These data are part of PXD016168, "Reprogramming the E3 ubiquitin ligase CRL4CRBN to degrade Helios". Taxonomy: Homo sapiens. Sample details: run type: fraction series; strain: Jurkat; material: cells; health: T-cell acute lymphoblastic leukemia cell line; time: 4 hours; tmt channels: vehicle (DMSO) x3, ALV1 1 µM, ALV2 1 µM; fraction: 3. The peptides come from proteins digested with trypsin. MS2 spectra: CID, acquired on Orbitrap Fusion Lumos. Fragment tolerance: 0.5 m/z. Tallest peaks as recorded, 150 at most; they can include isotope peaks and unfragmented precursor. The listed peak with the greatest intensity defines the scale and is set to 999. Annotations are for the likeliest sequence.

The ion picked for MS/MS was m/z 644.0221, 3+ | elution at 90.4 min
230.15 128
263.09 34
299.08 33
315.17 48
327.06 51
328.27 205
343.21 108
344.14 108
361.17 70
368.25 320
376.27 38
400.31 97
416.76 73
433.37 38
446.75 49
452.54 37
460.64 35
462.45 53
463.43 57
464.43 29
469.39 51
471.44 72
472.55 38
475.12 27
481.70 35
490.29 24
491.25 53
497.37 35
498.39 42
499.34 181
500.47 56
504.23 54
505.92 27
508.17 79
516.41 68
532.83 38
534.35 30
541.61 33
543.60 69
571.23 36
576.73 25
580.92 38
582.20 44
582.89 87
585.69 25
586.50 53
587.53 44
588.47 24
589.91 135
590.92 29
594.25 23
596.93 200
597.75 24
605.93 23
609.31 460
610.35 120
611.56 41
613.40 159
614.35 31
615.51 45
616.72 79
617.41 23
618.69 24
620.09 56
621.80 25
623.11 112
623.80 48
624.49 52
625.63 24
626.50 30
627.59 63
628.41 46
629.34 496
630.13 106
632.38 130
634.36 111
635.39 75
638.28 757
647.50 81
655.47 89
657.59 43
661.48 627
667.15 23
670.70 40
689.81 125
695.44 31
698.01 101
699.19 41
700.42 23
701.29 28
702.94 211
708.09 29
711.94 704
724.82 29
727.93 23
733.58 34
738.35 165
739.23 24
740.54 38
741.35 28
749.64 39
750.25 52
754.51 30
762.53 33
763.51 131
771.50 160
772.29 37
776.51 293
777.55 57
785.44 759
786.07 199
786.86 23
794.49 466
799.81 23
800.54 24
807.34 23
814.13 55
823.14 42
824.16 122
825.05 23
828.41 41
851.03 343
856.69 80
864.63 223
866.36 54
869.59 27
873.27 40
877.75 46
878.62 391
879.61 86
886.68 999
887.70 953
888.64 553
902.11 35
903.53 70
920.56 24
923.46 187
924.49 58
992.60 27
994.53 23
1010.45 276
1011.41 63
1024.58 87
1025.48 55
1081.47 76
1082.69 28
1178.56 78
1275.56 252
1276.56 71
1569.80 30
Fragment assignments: 361.17 is y2+ +WR, 508.17 is y3+ +F, 609.31 is y4+ +T, 738.35 is y5+ +E, 866.36 is y6+ +Q, 923.46 is y7+ +G, 1010.45 is y8+ +S, 1081.47 is y9+ +A, 1178.56 is y10+ +P, 589.91 is y10++, 1275.56 is y11+ +P, 794.49 is y14++ +GVR, 343.21 is b1+ +(tmt)-L, 400.31 is b2+ +G, 499.34 is b3+ +V, 655.47 is b4+ +R, 328.27 is b4++, 920.56 is b7+ +PPA, 596.93 is b10++ +SGQ, 661.48 is b11++ +E, 711.94 is b12++ +T, 785.44 is b13++ +F, 878.62 is b14++ +W, 490.29 is y3-H2O+, 491.25 is y3-NH3+, 629.34 is y11-H2O++, 702.94 is b12-H2O++, 776.51 is b13-H2O++, 500.47 is b3+ M+1, 610.35 is y4+ M+1, 739.23 is y5+ M+1, 924.49 is y7+ M+1, 1011.41 is y8+ M+1, 1276.56 is y11+ M+1
First choice: (tmt)-LGVRPPASGQETFWR
Est. probability: 0.99
Chemical formula: C85[13C]4H137N24[15N]O23
Calculated mass: 1929.0424 Da
Matched intensity: 42%
Protein: Protein timeless homolog (TIMELESS, Q9UNS1)
Location: 1067-1081
Organism: Homo sapiens
Neutral mass: 1929.044 Da
Order not fixed by the main ion series: none